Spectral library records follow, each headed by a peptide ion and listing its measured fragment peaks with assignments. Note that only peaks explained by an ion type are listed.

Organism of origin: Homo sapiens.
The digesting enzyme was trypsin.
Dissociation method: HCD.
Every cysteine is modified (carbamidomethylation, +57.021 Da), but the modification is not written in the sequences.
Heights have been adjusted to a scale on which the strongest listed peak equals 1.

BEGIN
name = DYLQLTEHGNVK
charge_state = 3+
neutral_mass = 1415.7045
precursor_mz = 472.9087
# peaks
1. m=897.479;h=0.221 (y8)
2. m=784.395;h=0.188 (y7)
3. m=683.346;h=0.053 (y6)
4. m=569.814;h=0.056 (y10++)
5. m=554.305;h=0.129 (y5)
6. m=504.761;h=0.261 (y9-NH3++)
7. m=504.266;h=0.140 (y9-H2O++)
8. m=449.243;h=0.043 (y8++)
9. m=417.245;h=0.097 (y4)
10. m=392.701;h=0.048 (y7++)
11. m=279.097;h=0.161 (b2)
12. m=251.103;h=1.000 (a2)
13. m=242.150;h=0.224 (int LQ)
14. m=214.155;h=0.075 (int LQ-CO)
15. m=147.113;h=0.143 (y1)
16. m=136.076;h=0.374 (immonium Y)
17. m=130.086;h=0.088 (y1-NH3)
18. m=129.102;h=0.130 (y1-H2O)
19. m=110.072;h=0.101 (immonium H)
20. m=101.072;h=0.043 (immonium Q)
END
Assignment confidence: 99%

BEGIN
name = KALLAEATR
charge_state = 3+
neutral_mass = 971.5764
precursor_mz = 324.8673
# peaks
1. m=547.286;h=0.184 (y5)
2. m=529.273;h=0.045 (y5-H2O)
3. m=497.346;h=0.320 (b5)
4. m=476.248;h=0.659 (y4)
5. m=469.353;h=0.080 (a5)
6. m=458.238;h=0.503 (y4-H2O)
7. m=426.309;h=0.764 (b4)
8. m=408.300;h=0.078 (b4-H2O)
9. m=398.315;h=0.117 (a4)
10. m=347.205;h=1.000 (y3)
11. m=329.195;h=0.045 (y3-H2O)
12. m=313.224;h=0.365 (b3)
13. m=298.214;h=0.047 (int ALL)
14. m=296.199;h=0.109 (b3-NH3)
15. m=295.214;h=0.165 (b3-H2O)
16. m=276.168;h=0.463 (y2)
17. m=259.142;h=0.120 (y2-NH3)
18. m=258.156;h=0.043 (y2-H2O)
19. m=201.088;h=0.108 (int AE)
20. m=200.139;h=0.040 (b2)
21. m=175.120;h=0.600 (y1)
22. m=173.093;h=0.099 (int AT)
23. m=158.093;h=0.117 (y1-NH3)
24. m=155.082;h=0.120 (int AT-H2O)
END
Assignment confidence: 99%